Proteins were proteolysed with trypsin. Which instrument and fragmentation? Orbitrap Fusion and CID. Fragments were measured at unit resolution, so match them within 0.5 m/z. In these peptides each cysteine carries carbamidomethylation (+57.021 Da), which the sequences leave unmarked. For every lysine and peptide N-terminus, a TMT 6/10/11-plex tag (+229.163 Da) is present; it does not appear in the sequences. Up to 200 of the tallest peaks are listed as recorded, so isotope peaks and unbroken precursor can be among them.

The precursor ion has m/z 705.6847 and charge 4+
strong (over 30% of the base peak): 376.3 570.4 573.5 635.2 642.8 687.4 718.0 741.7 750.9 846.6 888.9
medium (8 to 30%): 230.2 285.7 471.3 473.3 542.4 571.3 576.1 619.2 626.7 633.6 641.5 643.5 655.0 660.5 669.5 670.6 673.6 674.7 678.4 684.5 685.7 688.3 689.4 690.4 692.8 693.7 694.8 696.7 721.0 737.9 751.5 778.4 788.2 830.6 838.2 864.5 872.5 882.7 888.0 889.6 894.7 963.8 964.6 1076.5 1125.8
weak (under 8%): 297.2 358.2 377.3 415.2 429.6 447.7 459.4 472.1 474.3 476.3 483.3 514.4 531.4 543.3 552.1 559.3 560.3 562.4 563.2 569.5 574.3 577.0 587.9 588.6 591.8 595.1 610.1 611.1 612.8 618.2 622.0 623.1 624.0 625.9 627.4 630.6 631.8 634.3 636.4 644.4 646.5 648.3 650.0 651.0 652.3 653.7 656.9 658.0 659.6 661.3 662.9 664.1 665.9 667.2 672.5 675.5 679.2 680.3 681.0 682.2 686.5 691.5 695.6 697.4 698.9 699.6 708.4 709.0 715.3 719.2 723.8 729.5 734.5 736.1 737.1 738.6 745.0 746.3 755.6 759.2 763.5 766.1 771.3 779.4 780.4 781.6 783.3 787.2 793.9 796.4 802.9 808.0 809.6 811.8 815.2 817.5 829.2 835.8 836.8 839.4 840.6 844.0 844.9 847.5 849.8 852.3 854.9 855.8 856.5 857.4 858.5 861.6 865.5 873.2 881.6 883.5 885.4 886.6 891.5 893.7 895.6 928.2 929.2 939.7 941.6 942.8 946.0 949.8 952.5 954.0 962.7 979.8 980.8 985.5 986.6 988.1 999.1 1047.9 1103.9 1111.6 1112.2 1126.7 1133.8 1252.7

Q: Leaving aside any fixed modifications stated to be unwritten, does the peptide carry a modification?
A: Negative.

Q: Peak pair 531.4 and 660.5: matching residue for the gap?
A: The residue matching the gap of 129.1 is glutamate (E), residue mass 129.0.

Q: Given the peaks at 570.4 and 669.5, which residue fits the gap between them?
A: The step is 99.1; valine (V) has residue mass 99.1 and matches it.

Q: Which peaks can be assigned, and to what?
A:
m/z 285.7: y3++
m/z 376.3: y1+
m/z 377.3: y1+ M+1
m/z 473.3: y2+
m/z 474.3: y2+ M+1
m/z 531.4: b3+
m/z 570.4: y3+
m/z 571.3: y3+ M+1
m/z 573.5: b6++
m/z 642.8: b12+++
m/z 660.5: b4+
m/z 669.5: y4+
m/z 678.4: y13+++
m/z 718.0: b14+++
m/z 721.0: y14+++
m/z 750.9: b15+++
m/z 838.2: y12++
m/z 894.7: y6+
m/z 895.6: y6+ M+1
m/z 963.8: b12++
m/z 1076.5: b14++
m/z 1125.8: b15++
m/z 1133.8: y9+

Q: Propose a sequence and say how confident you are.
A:
  STLEQKPSKPAAPQVPPK - 0.99

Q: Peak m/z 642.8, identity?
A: That's b12+++ at m/z 642.8, in other words the first 12 residues (STLEQKPSKPAA), charge 3+.